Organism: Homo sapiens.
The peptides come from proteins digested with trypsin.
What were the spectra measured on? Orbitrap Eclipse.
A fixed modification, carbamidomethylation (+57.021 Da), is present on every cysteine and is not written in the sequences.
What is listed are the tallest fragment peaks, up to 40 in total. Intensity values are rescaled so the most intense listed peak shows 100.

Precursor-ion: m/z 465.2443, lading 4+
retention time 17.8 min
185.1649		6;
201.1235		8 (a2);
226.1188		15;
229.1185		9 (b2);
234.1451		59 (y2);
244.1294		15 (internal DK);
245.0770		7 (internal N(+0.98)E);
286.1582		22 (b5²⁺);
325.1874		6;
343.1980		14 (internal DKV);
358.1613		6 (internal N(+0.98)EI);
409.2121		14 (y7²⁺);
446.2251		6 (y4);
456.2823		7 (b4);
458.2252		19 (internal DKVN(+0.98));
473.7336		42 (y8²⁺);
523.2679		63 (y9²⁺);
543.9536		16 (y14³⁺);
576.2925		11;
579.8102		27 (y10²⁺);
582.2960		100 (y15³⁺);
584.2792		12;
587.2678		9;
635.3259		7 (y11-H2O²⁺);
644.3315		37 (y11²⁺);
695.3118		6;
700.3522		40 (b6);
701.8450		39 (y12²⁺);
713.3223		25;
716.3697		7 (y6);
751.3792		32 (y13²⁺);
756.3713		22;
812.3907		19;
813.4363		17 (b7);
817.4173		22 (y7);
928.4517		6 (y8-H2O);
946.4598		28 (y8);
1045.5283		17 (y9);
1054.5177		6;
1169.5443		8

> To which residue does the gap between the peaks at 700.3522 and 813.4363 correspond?
The peaks are 113.0841 apart, matching leucine or isoleucine (L/I) with residue mass 113.0841.

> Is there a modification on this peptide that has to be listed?
Yes, report deamidation on N5.

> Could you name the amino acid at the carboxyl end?
Lysine, symbol K.

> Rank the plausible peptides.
{"IDKVN(+0.98)EIVETNRPDSK": "99%"}

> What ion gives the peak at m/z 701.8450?
m/z 701.8450 corresponds to y12²⁺, i.e. the last 12 residues (NEIVETNRPDSK), charge 2+.

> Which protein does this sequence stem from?
26S proteasome non-ATPase regulatory subunit 6 (PSMD6, Q15008), residues 347 to 362.

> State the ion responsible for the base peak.
Peak m/z 582.2960 -> y15³⁺: the last 15 residues (DKVNEIVETNRPDSK), charge 3+.

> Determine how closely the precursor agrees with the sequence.
m/z calculated: 465.2443. Resulting error: +0.1 ppm.